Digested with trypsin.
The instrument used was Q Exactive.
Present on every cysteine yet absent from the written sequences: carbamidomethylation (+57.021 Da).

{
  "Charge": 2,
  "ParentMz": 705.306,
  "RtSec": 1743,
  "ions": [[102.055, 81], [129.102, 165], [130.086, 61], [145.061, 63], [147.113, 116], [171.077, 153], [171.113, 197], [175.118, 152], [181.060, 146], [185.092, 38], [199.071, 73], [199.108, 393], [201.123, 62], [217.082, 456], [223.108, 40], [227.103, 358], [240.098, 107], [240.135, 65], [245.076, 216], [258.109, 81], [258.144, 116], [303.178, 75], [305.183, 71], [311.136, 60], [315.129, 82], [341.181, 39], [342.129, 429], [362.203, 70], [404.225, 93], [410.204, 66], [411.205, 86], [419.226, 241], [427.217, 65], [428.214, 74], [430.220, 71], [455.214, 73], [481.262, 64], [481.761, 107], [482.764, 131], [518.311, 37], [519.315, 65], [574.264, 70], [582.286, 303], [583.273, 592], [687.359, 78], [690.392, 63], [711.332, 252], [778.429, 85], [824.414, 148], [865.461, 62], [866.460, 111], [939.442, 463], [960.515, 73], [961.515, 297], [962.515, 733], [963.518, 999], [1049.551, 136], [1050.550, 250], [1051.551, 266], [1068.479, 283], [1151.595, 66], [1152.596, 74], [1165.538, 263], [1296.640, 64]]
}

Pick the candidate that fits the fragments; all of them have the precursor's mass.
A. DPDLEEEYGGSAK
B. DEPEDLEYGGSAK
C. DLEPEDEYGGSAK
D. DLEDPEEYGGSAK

The answer is B.

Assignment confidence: confident
Ions assigned: imm. E = 102.055, y1-H2O = 129.102, y1-NH3 = 130.086, y1 = 147.113, y2-NH3 = 201.123, a2 = 217.082, b2 = 245.076, y3 = 305.183, b3 = 342.129, y4 = 362.203, y5 = 419.226, int(PEDL) = 455.214, y11-H2O^2+ = 574.264, y6 = 582.286, y11^2+ = 583.273, y7 = 711.332, y8 = 824.414, y9 = 939.442, y10 = 1068.479, y11 = 1165.538